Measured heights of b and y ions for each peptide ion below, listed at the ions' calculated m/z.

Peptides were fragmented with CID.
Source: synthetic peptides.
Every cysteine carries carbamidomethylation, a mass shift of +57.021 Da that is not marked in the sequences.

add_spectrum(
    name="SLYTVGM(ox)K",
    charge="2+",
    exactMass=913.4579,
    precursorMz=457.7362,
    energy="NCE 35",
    mz=[201.1234,351.1697,357.6782,364.1867,414.2202,450.2381,465.2344,551.2858,564.3028,714.3491,768.3597],
    intensity=[2400,1100,2400,900,200,700,100,2199,300,9999,200],
    ion=["b2","y3","y6++","b3","y7++","y4","b4","y5","b5","y6","b7"]
)

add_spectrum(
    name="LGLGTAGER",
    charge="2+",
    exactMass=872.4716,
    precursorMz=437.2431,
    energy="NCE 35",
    mz=[171.1128,175.1190,284.1969,304.1616,341.2183,352.1903,361.1830,380.7010,432.2201,513.3031,533.2678,590.2892,699.3672,703.3734,760.3948],
    intensity=[1224,408,1837,204,816,3674,2856,612,2856,816,2654,9999,204,2654,2448],
    ion=["b2","y1","b3","y2","b4","y7++","y3","y8++","y4","b6","y5","y6","b8","y7","y8"]
)

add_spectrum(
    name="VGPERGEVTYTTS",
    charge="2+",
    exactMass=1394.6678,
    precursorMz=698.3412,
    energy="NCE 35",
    mz=[207.0975,308.1452,363.1825,383.1925,412.7167,463.2405,471.2086,539.2936,544.7722,572.2562,595.2960,596.3151,620.2962,645.8199,648.8069,671.3246,725.3577,824.4261,857.3887,925.4738,1013.4898,1088.5371,1189.5848],
    intensity=[655,1476,164,328,328,328,1639,1147,1639,3606,7377,1803,2622,9999,984,3935,2951,9018,328,5903,328,9018,3935],
    ion=["y2","y3","b7++","b4","b8++","b9++","y4","b5","b10++","y5","b11++","b6","y11++","b12++","y12++","y6","b7","b8","y8","b9","y9","b10","b11"]
)

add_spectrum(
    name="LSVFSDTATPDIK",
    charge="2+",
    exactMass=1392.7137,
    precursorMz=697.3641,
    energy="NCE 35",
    mz=[260.1969,300.1918,375.2238,430.7216,447.2602,472.2766,474.2376,534.2922,547.7719,573.3243,597.3060,640.8221,644.3614,649.3192,745.4091,750.3668,821.4039,860.4360,922.4517,947.4680,1019.5044,1094.5364,1134.5314,1193.6049,1247.6154,1280.6368],
    intensity=[1600,400,200,200,700,9999,200,500,500,5200,2700,600,2400,1600,2199,1100,1999,3200,3601,6201,100,5200,1000,900,1300,200],
    ion=["y2","b3","y3","y8++","b4","y4","y9++","b5","y10++","y5","y11++","y12++","y6","b6","y7","b7","b8","y8","b9","y9","b10","y10","b11","y11","b12","y12"]
)

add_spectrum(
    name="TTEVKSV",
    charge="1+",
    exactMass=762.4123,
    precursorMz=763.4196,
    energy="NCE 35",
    mz=[332.1452,333.2133,431.2137,432.2816,559.3086,561.3243,646.3406],
    intensity=[4199,3401,9599,2900,3701,900,9999],
    ion=["b3","y3","b4","y4","b5","y5","b6"]
)

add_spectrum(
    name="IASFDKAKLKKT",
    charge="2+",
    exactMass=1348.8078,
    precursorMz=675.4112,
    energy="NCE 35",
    mz=[248.1605,376.2554,489.3395,534.2559,539.8346,551.8346,583.3506,615.8821,617.4344,618.8691,662.3508,688.4716,733.3879,816.5665,861.4828,931.5935,974.5670,1078.6619,1102.6619,1165.6940],
    intensity=[500,300,300,600,200,2300,1800,9999,500,1000,200,400,500,1200,600,400,1200,100,1899,300],
    ion=["y2","y3","y4","b5","y9++","b10++","y10++","b11++","y5","y11++","b6","y6","b7","y7","b8","y8","b9","y9","b10","y10"]
)